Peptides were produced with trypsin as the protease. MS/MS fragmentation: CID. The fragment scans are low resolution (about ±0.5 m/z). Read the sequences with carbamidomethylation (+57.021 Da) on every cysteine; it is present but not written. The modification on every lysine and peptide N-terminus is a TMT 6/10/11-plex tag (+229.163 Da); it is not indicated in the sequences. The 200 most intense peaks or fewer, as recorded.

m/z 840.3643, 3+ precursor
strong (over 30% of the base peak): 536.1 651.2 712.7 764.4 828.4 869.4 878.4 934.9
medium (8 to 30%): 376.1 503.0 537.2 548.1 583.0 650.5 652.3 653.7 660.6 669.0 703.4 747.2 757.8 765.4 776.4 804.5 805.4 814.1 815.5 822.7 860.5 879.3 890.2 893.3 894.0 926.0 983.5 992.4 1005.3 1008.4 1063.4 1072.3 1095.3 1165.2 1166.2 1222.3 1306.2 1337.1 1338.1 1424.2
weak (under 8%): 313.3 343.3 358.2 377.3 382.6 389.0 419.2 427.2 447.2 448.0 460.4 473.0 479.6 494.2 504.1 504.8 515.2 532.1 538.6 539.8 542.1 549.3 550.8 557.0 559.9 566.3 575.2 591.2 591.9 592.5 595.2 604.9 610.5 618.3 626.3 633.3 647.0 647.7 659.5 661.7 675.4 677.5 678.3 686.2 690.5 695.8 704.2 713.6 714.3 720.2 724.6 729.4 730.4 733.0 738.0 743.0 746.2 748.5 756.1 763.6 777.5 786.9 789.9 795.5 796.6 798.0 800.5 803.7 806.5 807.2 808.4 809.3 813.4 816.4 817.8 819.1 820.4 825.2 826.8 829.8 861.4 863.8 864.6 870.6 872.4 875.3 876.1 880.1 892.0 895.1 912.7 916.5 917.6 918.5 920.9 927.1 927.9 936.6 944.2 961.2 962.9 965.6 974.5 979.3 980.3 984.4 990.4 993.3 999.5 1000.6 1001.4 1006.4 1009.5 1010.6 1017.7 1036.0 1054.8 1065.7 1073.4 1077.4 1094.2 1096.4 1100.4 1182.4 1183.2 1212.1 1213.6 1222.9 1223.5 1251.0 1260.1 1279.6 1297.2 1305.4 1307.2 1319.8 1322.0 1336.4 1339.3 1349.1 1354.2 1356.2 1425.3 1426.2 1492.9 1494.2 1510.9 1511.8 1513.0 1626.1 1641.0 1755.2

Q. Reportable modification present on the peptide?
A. No, none to report.

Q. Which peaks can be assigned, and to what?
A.
- 376.1: y1
- 536.1: y2
- 651.2: y3
- 764.4: y4
- 893.3: y5
- 1008.4: y6
- 1095.3: y7
- 548.1: y7++
- 1182.4: y8
- 757.8: y11++
- 815.5: y12++
- 503.0: b2
- 618.3: b3
- 776.4: b5
- 890.2: b6
- 1005.3: b7
- 1165.2: b8
- 1222.3: b9
- 1424.2: b11
- 712.7: b11++
- 814.1: b13++
- 878.4: b14++
- 934.9: b15++
- 992.4: b16++
- 1072.3: b17++
- 869.4: b14-H2O++
- 983.5: b16-H2O++
- 1063.4: b17-H2O++
- 747.2: y4-NH3 or b12-H2O++
- 377.3: y1 iso1
- 504.1: b2 iso1
- 537.2: y2 iso1
- 652.3: y3 iso1
- 765.4: y4 iso1
- 777.5: b5 iso1
- 1006.4: b7 iso1
- 1009.5: y6 iso1
- 1096.4: y7 iso1
- 1166.2: b8 iso1
- 1425.3: b11 iso1

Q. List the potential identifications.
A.
  LCDGTNDCGDSSDELDCK (0.99)

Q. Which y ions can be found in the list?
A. y1, y2, y3, y4, y5, y6, y7, y8, y11 and y12.

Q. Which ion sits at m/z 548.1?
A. You are looking at y7++ at m/z 548.1, which corresponds to the last 7 residues (SDELDCK), charge 2+.

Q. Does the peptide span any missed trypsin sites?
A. No.